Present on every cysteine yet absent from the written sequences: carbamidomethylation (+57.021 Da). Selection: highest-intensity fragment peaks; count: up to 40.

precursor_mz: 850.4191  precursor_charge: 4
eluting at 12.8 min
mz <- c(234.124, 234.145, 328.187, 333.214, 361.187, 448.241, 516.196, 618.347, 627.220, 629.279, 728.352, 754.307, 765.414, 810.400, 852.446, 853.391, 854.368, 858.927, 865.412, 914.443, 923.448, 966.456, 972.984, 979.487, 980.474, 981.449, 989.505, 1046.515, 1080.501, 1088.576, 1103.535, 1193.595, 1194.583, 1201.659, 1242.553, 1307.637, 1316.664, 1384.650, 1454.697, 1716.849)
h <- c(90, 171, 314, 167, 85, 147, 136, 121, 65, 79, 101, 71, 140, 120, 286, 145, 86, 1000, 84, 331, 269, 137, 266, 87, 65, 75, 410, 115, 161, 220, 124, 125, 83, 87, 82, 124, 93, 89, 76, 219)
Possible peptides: none found
Observed mass: 3397.647 Da

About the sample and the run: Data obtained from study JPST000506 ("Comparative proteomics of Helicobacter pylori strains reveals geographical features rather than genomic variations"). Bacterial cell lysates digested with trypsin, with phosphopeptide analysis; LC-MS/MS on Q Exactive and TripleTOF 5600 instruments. Experimental condition: organism: Helicobacter pylori. Protease: trypsin.